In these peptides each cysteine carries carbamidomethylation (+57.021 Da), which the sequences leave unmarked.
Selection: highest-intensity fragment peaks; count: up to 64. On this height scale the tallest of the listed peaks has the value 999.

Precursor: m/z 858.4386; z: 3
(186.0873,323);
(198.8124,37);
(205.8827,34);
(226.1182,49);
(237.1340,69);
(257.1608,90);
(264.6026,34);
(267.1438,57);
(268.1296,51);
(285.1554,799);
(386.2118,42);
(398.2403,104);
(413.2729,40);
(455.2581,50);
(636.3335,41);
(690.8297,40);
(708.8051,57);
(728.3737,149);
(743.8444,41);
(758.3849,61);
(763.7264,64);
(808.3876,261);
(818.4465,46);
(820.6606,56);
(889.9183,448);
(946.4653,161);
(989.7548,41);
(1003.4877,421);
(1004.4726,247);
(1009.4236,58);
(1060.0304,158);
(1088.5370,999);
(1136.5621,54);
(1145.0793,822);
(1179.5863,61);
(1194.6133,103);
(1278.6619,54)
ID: no confident match
Precursor neutral mass: 2572.294 Da

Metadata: Organism of origin: Homo sapiens. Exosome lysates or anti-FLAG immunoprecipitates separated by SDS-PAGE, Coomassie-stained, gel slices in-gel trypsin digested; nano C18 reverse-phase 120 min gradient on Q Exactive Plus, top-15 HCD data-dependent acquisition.